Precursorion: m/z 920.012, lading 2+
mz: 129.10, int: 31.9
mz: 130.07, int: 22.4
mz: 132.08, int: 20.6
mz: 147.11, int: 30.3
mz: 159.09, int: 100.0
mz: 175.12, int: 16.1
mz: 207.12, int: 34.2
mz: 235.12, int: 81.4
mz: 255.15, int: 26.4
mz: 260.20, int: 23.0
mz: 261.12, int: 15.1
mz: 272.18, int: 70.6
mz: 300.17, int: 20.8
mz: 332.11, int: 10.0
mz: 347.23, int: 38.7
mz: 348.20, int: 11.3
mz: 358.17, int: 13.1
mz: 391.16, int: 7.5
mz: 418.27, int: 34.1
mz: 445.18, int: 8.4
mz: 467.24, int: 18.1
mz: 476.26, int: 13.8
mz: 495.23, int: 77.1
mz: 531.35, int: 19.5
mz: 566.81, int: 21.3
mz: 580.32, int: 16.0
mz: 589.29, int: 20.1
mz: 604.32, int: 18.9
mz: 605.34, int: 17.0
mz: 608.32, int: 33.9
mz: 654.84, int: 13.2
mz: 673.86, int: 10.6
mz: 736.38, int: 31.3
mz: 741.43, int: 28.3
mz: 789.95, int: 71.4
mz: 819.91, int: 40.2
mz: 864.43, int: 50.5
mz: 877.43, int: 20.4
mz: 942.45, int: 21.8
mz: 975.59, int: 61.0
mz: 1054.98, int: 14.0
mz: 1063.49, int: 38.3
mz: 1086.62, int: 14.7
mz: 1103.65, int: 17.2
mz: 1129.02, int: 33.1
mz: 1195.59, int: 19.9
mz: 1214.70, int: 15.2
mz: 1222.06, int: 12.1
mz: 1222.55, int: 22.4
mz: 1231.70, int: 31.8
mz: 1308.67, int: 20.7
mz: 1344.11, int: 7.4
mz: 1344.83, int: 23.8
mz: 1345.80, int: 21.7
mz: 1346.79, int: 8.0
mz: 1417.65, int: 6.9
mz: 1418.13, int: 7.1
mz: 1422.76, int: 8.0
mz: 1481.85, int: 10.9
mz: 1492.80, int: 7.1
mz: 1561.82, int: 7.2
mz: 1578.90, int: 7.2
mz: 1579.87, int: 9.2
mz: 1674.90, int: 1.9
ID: [Acetyl]-AFPHLQQPSFLLASLK - near certain
Protein: Sphingomyelin phosphodiesterase 4 (Smpd4, Q6ZPR5)
Protein positions: 2-17
Protein's organism: Mus musculus
Peaks accounted for:
* 129.10 = y1-H2O+
* 147.11 = y1+
* 207.12 = int. PH-CO
* 235.12 = int. PH
* 260.20 = y2+
* 261.12 = b2+
* 347.23 = y3+
* 358.17 = b3+
* 418.27 = y4+
* 467.24 = a4+
* 476.26 = int. PHLQ
* 495.23 = b4+
* 531.35 = y5+
* 580.32 = a5+
* 589.29 = b10-H2O++
* 604.32 = int. PHLQQ
* 608.32 = b5+
* 654.84 = b11++
* 736.38 = b6+
* 741.43 = y13++
* 789.95 = y14++
* 864.43 = b7+
* 975.59 = y9+
* 1086.62 = y10-NH3+
* 1103.65 = y10+
* 1195.59 = b10+
* 1231.70 = y11+
* 1308.67 = b11+
* 1481.85 = y13+
* 1492.80 = b13+
* 1561.82 = b14-H2O+
* 1578.90 = y14+
* 1674.90 = b15-H2O+

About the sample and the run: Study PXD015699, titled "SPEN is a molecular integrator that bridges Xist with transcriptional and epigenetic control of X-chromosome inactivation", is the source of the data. Species sampled: Mus musculus. The sample: material: nuclear extract; extract: GFP-trap immunoprecipitate. Digestion was done with trypsin. Instrument and fragmentation method: Q Exactive HF-X, HCD.